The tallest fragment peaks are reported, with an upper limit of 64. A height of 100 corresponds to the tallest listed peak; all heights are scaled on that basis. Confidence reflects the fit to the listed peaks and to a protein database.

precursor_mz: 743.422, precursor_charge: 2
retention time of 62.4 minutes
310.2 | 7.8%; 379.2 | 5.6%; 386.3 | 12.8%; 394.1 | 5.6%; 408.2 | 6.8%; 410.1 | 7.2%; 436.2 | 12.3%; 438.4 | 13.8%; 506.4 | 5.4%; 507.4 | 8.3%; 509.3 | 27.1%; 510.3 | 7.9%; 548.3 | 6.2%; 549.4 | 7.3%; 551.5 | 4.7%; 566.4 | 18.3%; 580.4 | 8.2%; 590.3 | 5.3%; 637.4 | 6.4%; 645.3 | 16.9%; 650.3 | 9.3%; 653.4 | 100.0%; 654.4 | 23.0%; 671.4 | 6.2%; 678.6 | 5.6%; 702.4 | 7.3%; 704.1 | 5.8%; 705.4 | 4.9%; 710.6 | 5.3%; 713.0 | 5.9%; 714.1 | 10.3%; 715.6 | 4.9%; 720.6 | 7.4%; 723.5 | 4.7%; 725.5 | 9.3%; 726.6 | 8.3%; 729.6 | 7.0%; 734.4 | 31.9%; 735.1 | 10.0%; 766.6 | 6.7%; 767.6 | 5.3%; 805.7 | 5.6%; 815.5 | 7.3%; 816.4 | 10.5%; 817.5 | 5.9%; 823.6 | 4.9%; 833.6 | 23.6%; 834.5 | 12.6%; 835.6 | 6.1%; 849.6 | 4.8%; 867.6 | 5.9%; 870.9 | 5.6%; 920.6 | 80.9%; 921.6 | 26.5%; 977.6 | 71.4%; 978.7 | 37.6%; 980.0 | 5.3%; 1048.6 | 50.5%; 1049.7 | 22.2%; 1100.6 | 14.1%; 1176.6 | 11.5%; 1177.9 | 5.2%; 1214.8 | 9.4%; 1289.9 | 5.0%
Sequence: PVLQAGPGLPAVNPR, confident, 99%
Modifications: none | Formula: C67H112N20O18 | Theoretical neutral mass: 1484.8463 Da | Backbone bonds with an ion: 10 of 14 | Protein match: Zinc finger and SCAN domain-containing protein 25 (ZSCAN25, Q6NSZ9) | Residues: 199-213 | Peptide ends: one end was not made by the enzyme | Order not shown by the fragments: P1-V2, P10-V12, P14-R15
Fragment matches: y3 386.3 | y6 653.4 | y7 766.6 | y8 823.6 | y9 920.6 | y10 977.6 | y11 1048.6 | y12 1176.6 | y13 1289.9 | b3 310.2 | b4 438.4 | b5 509.3 | b6 566.4 | b9 833.6 | b12 1100.6 | b13 1214.8 | b6-H2O 548.3 | b6-NH3 549.4 | b8-H2O 702.4 | b9-H2O 815.5 | b7-H2O or y13 2+ 645.3 | precursor-H2O 2+ 734.4 | b5 13C 510.3 | y6 13C 654.4 | b9 13C 834.5 | y9 13C 921.6 | y10 13C 978.7 | y11 13C 1049.7

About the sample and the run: The biological source of the sample is Homo sapiens. The proteins were cleaved with trypsin. The fragmentation method was CID, and the measurements were made on LTQ Orbitrap Velos. MS2 resolution: low (0.5 m/z tolerance).